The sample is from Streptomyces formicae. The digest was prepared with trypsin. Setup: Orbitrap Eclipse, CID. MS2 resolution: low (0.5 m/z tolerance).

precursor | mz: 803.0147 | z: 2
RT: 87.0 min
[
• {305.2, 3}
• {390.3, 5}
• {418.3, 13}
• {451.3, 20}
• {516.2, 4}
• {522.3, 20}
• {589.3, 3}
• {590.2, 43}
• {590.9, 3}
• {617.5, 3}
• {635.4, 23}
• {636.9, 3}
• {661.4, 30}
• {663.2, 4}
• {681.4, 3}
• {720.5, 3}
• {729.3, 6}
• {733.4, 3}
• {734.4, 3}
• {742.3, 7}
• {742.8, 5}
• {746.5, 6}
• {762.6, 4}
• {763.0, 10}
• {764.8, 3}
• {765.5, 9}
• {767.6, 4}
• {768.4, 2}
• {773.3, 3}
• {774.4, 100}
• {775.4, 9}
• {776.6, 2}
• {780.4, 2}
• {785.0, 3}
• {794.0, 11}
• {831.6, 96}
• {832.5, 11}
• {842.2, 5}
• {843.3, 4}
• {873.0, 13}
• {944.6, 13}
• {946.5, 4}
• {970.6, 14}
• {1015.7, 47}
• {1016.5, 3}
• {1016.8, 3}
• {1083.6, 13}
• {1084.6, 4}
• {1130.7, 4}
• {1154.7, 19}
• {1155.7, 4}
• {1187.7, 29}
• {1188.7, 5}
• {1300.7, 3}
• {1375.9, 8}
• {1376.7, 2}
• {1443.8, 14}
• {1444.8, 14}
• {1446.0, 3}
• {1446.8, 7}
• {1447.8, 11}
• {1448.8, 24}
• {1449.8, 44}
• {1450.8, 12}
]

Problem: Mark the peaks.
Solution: y(1) +K(tmtpro) 451.3; y(2) +A 522.3; y(3) +L 635.4; y(5) +PV 831.6; y(6) +L 944.6; y(7) +A 1015.7; y(8) +D 1130.7; y(9) +G 1187.7; b(1) +(tmtpro)-L 418.3; b(3) +GD 590.2; b(4) +A 661.4; b(5) +L 774.4; b(7) +PV 970.6; b(8) +L 1083.6; b(9) +A 1154.7; a(1) 390.3; a(5) 746.5; parent-H2O(2+) 794.0; b(5)+i 775.4; y(5)+i 832.5; y(7)+i 1016.5; b(8)+i 1084.6; b(9)+i 1155.7; y(9)+i 1188.7

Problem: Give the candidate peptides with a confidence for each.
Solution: {"(tmtpro)-LGDALPVLAK(tmtpro)": "99%"}

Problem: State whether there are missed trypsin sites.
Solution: No, none.

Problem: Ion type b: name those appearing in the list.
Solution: b1, b3, b4, b5, b7, b8 and b9.